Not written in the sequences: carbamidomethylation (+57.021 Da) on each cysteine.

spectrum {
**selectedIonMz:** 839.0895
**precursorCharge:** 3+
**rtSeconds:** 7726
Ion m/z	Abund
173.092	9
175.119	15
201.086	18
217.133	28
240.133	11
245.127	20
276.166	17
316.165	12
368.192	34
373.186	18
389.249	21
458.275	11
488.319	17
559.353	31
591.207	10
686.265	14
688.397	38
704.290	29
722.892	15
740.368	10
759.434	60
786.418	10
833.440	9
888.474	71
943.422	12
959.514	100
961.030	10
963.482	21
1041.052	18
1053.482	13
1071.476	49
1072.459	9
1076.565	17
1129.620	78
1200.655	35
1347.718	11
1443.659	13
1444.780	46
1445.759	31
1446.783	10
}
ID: AEGSMDLPAAQPFAGLAEAEAVLTR - 99%
Modified residues: none | Elemental formula: C109H175N29O37S | Calculated mass: 2514.2424 Da | Species: Pseudomonas aeruginosa | Measured neutral mass: 2514.247 Da
Peaks accounted for: 173.092 = a2 | 175.119 = y1 | 201.086 = b2 | 217.133 = int. PF-CO | 240.133 = int. PAA | 245.127 = int. PF | 276.166 = y2 | 316.165 = int. PFA | 368.192 = int. PAAQ | 373.186 = int. QPF | 389.249 = y3 | 488.319 = y4 | 559.353 = y5 | 591.207 = b6 | 688.397 = y6 | 704.290 = b7 | 722.892 = y14²⁺ | 759.434 = y7 | 888.474 = y8 | 943.422 = b10 | 959.514 = y9 | 1071.476 = b11 | 1129.620 = y11 | 1200.655 = y12 | 1347.718 = y13 | 1443.659 = b15 | 1444.780 = y14

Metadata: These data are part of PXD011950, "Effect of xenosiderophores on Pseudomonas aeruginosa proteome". Origin (species): Pseudomonas aeruginosa PAO1. Conditions of this sample: strain: PAO1; material: cell lysate; medium: iron-starvation medium. Proteolysis: trypsin. Spectra were acquired on Q Exactive.